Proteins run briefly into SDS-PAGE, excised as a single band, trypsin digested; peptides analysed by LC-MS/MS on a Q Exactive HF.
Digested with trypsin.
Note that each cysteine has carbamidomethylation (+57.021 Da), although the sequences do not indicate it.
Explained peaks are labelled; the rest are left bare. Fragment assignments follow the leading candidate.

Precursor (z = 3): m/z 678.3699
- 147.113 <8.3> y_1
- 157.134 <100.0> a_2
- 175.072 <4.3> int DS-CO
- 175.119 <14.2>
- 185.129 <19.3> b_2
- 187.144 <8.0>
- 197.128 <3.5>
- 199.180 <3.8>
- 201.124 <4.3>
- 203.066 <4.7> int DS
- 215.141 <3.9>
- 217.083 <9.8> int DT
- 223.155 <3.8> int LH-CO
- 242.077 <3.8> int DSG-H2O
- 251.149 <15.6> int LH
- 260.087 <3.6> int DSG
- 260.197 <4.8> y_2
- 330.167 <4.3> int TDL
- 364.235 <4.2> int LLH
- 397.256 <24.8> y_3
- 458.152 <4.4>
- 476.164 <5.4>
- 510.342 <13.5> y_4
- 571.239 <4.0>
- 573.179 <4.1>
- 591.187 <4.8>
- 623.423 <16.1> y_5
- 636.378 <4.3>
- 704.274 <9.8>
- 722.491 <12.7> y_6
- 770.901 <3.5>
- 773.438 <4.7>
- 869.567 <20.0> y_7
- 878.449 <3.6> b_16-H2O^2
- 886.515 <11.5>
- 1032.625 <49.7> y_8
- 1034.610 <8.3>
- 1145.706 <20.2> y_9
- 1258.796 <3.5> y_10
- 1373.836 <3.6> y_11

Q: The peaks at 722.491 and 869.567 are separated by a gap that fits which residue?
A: The gap comes to 147.076. The residue that fits is phenylalanine (F), residue mass 147.068.

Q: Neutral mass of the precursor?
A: Taking the proton mass 1.00728 off the m/z and then multiplying by 3 gives 2032.088 Da.

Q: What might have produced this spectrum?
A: AIDSGDTDLIYFVLLHLK
Posterior probability: 99%

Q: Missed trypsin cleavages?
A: No missed cleavages.